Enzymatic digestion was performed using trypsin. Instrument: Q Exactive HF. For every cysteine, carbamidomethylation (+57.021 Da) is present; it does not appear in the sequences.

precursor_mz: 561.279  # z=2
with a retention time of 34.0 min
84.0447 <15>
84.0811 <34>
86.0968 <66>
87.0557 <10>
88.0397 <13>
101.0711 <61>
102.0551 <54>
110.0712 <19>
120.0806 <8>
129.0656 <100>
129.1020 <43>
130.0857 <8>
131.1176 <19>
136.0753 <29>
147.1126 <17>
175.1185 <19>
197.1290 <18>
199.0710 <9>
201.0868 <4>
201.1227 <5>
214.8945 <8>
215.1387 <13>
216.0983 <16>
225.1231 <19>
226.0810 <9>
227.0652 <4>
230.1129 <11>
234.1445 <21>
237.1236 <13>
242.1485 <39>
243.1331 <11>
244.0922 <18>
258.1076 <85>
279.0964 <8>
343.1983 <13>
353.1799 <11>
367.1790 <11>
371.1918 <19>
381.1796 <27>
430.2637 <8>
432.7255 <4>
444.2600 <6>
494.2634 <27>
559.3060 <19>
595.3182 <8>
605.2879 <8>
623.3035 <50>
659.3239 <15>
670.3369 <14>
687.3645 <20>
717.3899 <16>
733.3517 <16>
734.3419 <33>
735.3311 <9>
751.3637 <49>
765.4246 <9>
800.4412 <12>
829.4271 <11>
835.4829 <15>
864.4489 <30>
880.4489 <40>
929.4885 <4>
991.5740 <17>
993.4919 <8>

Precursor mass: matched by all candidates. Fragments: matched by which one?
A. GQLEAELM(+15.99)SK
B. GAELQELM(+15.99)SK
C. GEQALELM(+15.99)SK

Pick B, GAELQELM(+15.99)SK. In terms of matched b and y ions, the counts are 5 for A, 12 for B and 5 for C.

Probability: 0.99
Marked peaks: 84.0447 -> Imm-E-H2O, 84.0811 -> Imm-K-NH3, 86.0968 -> Imm-L/I, 101.0711 -> a2, 102.0551 -> Imm-E, 129.0656 -> b2, 129.1020 -> y1-H2O, 130.0857 -> y1-NH3, 147.1126 -> y1, 201.0868 -> internal AE, 215.1387 -> internal EL-CO, 225.1231 -> internal EL-H2O, 230.1129 -> a3, 234.1445 -> y2, 242.1485 -> internal LQ, 243.1331 -> internal EL, 258.1076 -> b3, 343.1983 -> a4, 353.1799 -> b4-H2O, 367.1790 -> y6-H2O 2+, 371.1918 -> b4, 381.1796 -> y3, 430.2637 -> y4-CH4SO, 432.7255 -> y7 2+, 494.2634 -> y4, 559.3060 -> y5-CH4SO, 623.3035 -> y5, 687.3645 -> y6-CH4SO, 733.3517 -> y6-H2O, 734.3419 -> y6-NH3, 751.3637 -> y6, 864.4489 -> y7, 929.4885 -> y8-CH4SO, 993.4919 -> y8